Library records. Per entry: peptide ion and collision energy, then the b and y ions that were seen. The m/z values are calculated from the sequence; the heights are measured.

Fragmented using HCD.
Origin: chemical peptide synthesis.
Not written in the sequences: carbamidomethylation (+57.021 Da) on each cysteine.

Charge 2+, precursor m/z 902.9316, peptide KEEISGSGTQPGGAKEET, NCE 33
120.066 30 [y1], 258.145 140 [b2], 378.151 10 [y3], 387.187 200 [b3], 500.271 150 [b4], 506.246 220 [y4],
577.283 60 [y5], 587.304 90 [b5], 634.304 70 [y6], 644.325 50 [b6], 650.312 20 [b14++], 691.326 70 [y7],
714.360 20 [b15++], 731.357 60 [b7], 778.881 230 [b16++], 788.378 999 [y8], 843.402 180 [b17++], 889.426 90 [b9],
916.437 20 [y9], 1017.485 370 [y10], 1074.506 60 [y11], 1161.538 50 [y12], 1171.559 30 [b12], 1218.560 80 [y13],
1228.580 30 [b13], 1299.618 90 [b14], 1305.592 130 [y14], 1418.676 30 [y15]

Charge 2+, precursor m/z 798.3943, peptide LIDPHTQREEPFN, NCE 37
133.061 220 [y1], 227.175 300 [b2], 280.129 260 [y2], 342.202 240 [b3], 377.182 609 [y3], 439.255 20 [b4],
481.264 50 [b8++], 576.314 40 [b5], 579.270 450 [y9++], 627.797 440 [y10++], 658.833 30 [b11++], 791.368 120 [y6],
919.427 250 [y7], 1020.474 999 [y8], 1157.533 290 [y9], 1219.607 120 [b10], 1254.586 559 [y10], 1369.613 80 [y11]

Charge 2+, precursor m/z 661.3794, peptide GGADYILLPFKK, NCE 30
115.050 30 [b2], 147.113 80 [y1], 186.087 140 [b3], 275.208 120 [y2], 301.114 300 [b4], 422.276 50 [y3],
429.794 10 [y7++], 464.178 300 [b5], 511.326 60 [y8++], 519.329 999 [y4], 568.839 100 [y9++], 577.262 180 [b6],
604.358 70 [y10++], 632.413 430 [y5], 632.869 40 [y11++], 690.346 160 [b7], 745.497 759 [y6], 803.430 60 [b8],
858.581 509 [y7], 1021.644 240 [y8], 1136.671 100 [y9]

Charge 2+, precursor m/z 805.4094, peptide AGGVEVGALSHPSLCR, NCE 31
175.119 49 [y1], 186.087 74 [b3], 285.156 148 [b4], 335.150 37 [y2], 414.198 271 [b5], 448.234 37 [y3],
513.267 86 [b6], 535.266 37 [y4], 549.280 111 [y10++], 570.288 49 [b7], 598.814 160 [y11++], 632.318 765 [y5],
641.325 99 [b8], 663.335 148 [y12++], 712.869 25 [y13++], 741.380 62 [y14++], 754.409 49 [b9], 769.377 271 [y6],
769.891 25 [y15++], 841.441 37 [b10], 856.409 530 [y7], 969.493 333 [y8], 978.500 136 [b11], 1040.531 222 [y9],
1097.552 999 [y10], 1196.620 333 [y11], 1325.663 185 [y12]

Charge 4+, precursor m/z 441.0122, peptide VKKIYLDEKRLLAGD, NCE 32
134.045 999 [y1], 191.066 490 [y2], 228.171 140 [b2], 262.103 80 [y3], 316.710 30 [b5++], 356.266 40 [b3],
373.252 30 [b6++], 430.766 110 [b7++], 451.259 160 [y8++], 469.350 70 [b4], 500.648 50 [b12+++], 508.772 60 [y9++],
524.328 50 [b13+++], 543.335 30 [b14+++], 554.658 80 [y14+++], 559.334 40 [b9++], 565.314 90 [y10++], 632.413 40 [b5],
637.385 90 [b10++], 644.373 60 [y6], 646.846 100 [y11++], 703.388 70 [y12++], 767.435 80 [y13++], 860.524 50 [b7],
1016.537 30 [y9]

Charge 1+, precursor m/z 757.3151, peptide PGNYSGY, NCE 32
155.081 160 [b2], 182.081 50 [y1], 239.103 40 [y2], 269.124 999 [b3], 326.135 70 [y3], 432.188 250 [b4],
519.220 90 [b5], 576.241 50 [b6]

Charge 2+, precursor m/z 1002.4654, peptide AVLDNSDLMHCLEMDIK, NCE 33
147.113 609 [y1], 171.113 669 [b2], 260.197 999 [y2], 284.197 160 [b3], 375.224 210 [y3], 399.224 110 [b4],
506.264 260 [y4], 513.267 20 [b5], 523.244 40 [y8++], 600.299 60 [b6], 635.307 170 [y5], 645.306 30 [y10++],
715.326 110 [b7], 746.336 60 [y12++], 748.391 160 [y6], 749.837 30 [b13++], 803.357 180 [y13++], 828.410 40 [b8],
860.871 150 [y14++], 872.871 30 [b15++], 908.422 380 [y7], 917.413 240 [y15++], 966.947 30 [y16++], 1045.480 470 [y8],
1096.509 110 [b10], 1176.521 250 [y9], 1256.540 70 [b11], 1289.605 110 [y10], 1369.624 70 [b12], 1404.632 110 [y11],
1491.664 100 [y12], 1498.667 100 [b13], 1605.707 80 [y13], 1629.707 30 [b14], 1720.734 110 [y14], 1744.734 160 [b15],
1833.818 30 [y15]

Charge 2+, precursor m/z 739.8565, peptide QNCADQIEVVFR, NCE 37
175.119 659 [y1], 243.109 380 [b2], 322.187 480 [y2], 403.139 120 [b3], 421.256 539 [y3], 474.177 20 [b4],
520.324 679 [y4], 589.203 30 [b5], 649.367 999 [y5], 762.451 639 [y6], 890.509 889 [y7], 1005.536 849 [y8],
1076.573 649 [y9], 1236.604 470 [y10], 1350.647 80 [y11]

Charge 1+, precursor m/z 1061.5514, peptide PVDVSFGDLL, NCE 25
312.155 370 [b3], 411.224 370 [b4], 498.256 360 [b5], 564.303 160 [y5], 645.324 170 [b6], 651.335 230 [y6],
817.373 999 [b8], 930.457 579 [b9]

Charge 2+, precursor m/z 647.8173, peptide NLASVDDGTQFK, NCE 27
147.113 20 [y1], 228.134 689 [b2], 294.181 40 [y2], 299.171 330 [b3], 386.203 70 [b4], 422.240 40 [y3],
523.287 20 [y4], 534.254 20 [y10++], 580.309 110 [y5], 590.796 10 [y11++], 695.336 110 [y6], 810.363 350 [y7],
909.431 240 [y8], 996.463 769 [y9], 1067.500 999 [y10]

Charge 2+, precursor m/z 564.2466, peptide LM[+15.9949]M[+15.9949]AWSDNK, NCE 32
147.113 210 [y1], 261.127 809 [b2], 261.156 869 [y2], 376.183 210 [y3], 408.162 300 [b3], 434.187 60 [y7++],
463.215 749 [y4], 479.199 270 [b4], 507.705 519 [y8++], 649.294 679 [y5], 665.279 80 [b5], 720.331 699 [y6],
752.311 10 [b6], 867.367 999 [y7], 1014.402 170 [y8]

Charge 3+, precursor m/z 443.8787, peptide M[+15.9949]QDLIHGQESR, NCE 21
175.119 30 [y1], 262.151 150 [y2], 276.101 140 [b2], 288.640 20 [y5++], 357.170 420 [y6++], 377.681 110 [b6++],
391.128 50 [b3], 391.194 70 [y3], 406.192 20 [b7++], 413.712 220 [y7++], 470.254 400 [y8++], 504.212 60 [b4],
519.252 50 [y4], 527.767 999 [y9++], 534.743 60 [b9++], 576.274 320 [y5], 591.797 270 [y10++], 617.296 50 [b5],
713.333 70 [y6]

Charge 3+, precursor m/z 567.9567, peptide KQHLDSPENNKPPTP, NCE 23
116.071 669 [y1], 355.185 50 [b6++], 384.206 80 [y7++], 394.220 60 [b3], 403.711 60 [b7++], 411.224 70 [y4],
468.233 340 [b8++], 497.254 330 [y9++], 507.304 70 [b4], 525.254 110 [b9++], 539.319 70 [y5], 540.770 140 [y10++],
582.276 140 [b10++], 622.331 80 [b5], 646.323 120 [b11++], 653.362 70 [y6], 709.363 200 [b6], 723.355 120 [y13++],
767.405 170 [y7], 793.900 999 [b14++]

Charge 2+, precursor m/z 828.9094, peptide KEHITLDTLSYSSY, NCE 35
182.081 999 [y1], 258.145 100 [b2], 269.113 629 [y2], 356.145 120 [y3], 395.204 160 [b3], 419.227 110 [b7++],
469.751 290 [b8++], 508.288 340 [b4], 526.293 140 [b9++], 569.809 100 [b10++], 609.336 140 [b5], 722.420 190 [b6],
837.446 260 [b7], 938.494 280 [b8], 1051.578 210 [b9], 1138.610 240 [b10], 1301.674 70 [b11]